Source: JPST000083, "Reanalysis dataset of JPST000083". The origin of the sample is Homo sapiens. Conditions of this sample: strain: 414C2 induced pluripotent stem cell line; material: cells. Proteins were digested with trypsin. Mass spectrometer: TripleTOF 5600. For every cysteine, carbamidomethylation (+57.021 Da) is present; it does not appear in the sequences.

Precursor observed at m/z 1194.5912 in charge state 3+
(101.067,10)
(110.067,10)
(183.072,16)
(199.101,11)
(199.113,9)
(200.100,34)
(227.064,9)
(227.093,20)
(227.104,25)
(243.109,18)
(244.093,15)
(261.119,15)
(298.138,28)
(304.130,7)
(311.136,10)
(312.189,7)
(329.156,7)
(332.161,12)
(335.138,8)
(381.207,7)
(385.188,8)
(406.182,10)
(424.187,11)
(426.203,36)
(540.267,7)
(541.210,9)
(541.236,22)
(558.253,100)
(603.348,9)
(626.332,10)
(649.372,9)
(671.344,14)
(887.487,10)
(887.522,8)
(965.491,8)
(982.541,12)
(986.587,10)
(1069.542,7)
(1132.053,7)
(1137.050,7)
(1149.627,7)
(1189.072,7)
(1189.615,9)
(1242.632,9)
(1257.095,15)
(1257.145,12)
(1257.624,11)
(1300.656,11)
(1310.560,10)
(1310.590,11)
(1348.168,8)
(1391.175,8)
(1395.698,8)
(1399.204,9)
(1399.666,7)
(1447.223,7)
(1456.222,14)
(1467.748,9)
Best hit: AQQGPSAQGKPTYFREEEEEIHSPTLLPEAQN
Posterior probability: 0.90
Molecular formula: C155H237N43O55; Calculated mass: 3580.7070 Da; Precursor error: +12.5 ppm; Share of listed intensity explained: 51%; Cleavages seen: 9 of 31; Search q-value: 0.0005; Species: Homo sapiens; Neutral mass: 3580.752 Da; Residues the ladder does not order: A1-Q2, Q3-G4, P5-H22, P24-T25, P28-E29, Q31-N32
Marked peaks:
(101.067,10) [unassigned]
(110.067,10) [unassigned]
(183.072,16) [unassigned]
(199.101,11) [unassigned]
(199.113,9) [unassigned]
(200.100,34) [b2]
(227.064,9) [unassigned]
(227.093,20) [unassigned]
(227.104,25) [unassigned]
(243.109,18) [y2-H2O]
(244.093,15) [y2-NH3]
(261.119,15) [y2]
(298.138,28) [unassigned]
(304.130,7) [unassigned]
(311.136,10) [b3-NH3]
(312.189,7) [unassigned]
(329.156,7) [unassigned]
(332.161,12) [y3]
(335.138,8) [unassigned]
(381.207,7) [unassigned]
(385.188,8) [b4]
(406.182,10) [unassigned]
(424.187,11) [unassigned]
(426.203,36) [int PEAQ]
(540.267,7) [unassigned]
(541.210,9) [unassigned]
(541.236,22) [y5-NH3]
(558.253,100) [y5]
(603.348,9) [unassigned]
(626.332,10) [unassigned]
(649.372,9) [unassigned]
(671.344,14) [y6]
(887.487,10) [unassigned]
(887.522,8) [unassigned]
(965.491,8) [y9-NH3]
(982.541,12) [y9]
(986.587,10) [unassigned]
(1069.542,7) [y10]
(1132.053,7) [unassigned]
(1137.050,7) [unassigned]
(1149.627,7) [unassigned]
(1189.072,7) [unassigned]
(1189.615,9) [y11-NH3]
(1242.632,9) [unassigned]
(1257.095,15) [b22(2+)]
(1257.145,12) [unassigned]
(1257.624,11) [y21-H2O(2+)]
(1300.656,11) [unassigned]
(1310.560,10) [unassigned]
(1310.590,11) [unassigned]
(1348.168,8) [unassigned]
(1391.175,8) [b25-NH3(2+)]
(1395.698,8) [unassigned]
(1399.204,9) [y24-NH3(2+)]
(1399.666,7) [b25(2+)]
(1447.223,7) [b26-H2O(2+)]
(1456.222,14) [b26(2+)]
(1467.748,9) [unassigned]